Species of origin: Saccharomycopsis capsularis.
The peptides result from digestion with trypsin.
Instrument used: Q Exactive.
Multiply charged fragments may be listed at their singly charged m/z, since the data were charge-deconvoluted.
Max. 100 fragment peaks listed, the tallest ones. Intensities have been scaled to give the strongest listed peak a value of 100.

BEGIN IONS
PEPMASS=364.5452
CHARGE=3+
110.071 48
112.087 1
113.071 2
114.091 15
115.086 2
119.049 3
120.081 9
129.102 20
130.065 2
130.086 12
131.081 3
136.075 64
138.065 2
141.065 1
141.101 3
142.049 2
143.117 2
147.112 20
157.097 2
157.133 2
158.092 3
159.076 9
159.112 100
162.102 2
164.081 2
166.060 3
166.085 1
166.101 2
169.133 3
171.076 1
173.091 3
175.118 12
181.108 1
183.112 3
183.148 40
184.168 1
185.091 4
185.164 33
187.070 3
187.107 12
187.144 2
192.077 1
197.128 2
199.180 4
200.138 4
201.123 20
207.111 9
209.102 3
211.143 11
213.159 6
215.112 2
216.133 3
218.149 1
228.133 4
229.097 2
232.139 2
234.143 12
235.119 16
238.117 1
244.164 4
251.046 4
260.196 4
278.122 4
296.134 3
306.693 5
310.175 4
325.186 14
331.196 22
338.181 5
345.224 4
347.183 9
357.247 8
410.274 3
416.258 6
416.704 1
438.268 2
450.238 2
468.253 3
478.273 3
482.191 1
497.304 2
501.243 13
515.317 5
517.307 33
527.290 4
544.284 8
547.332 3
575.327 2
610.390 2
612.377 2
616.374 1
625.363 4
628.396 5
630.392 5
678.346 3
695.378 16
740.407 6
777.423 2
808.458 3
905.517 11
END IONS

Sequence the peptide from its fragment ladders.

With a charge of 3+, the precursor at m/z 364.5452 amounts to 1090.614 Da as a neutral molecule.

Beginning at water plus a proton (19.018), read the y ions from the C-terminus:
y1 147.112: +128.094 = K
y2 234.143: +87.031 = S
y3 331.196: +97.053 = P
y4 468.253: +137.057 = H
y6 695.378: +227.125 = perhaps A + R, or L/I + N, or Q + V (order unknown)
y7 808.458: +113.080 = L/I
y8 905.517: +97.059 = P
From the last y ion up to MH+: 186.10 = perhaps S + V (order unknown)

Sequence with mass gaps: {186.10}PL{227.125}HPSK. Any L could be I.

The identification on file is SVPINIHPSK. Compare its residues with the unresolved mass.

The gap of 186.10 is SV, calculated 186.100.
The gap of 227.125 is NI, calculated 227.127.
Whole peptide: calculated 1090.613 Da, measured 1090.614.

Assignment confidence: 99%
Peak labels:
110.071 imm. H
129.102 y1-H2O
130.086 y1-NH3
147.112 y1
157.097 y3-H2O++
159.112 a2
166.101 y3++
187.107 b2
216.133 y2-H2O
234.143 y2
325.186 int. PIN
331.196 y3
438.268 int. PINI
450.238 y4-H2O
468.253 y4
478.273 int. INIH
575.327 int. PINIH
678.346 y6-NH3
695.378 y6
808.458 y7
905.517 y8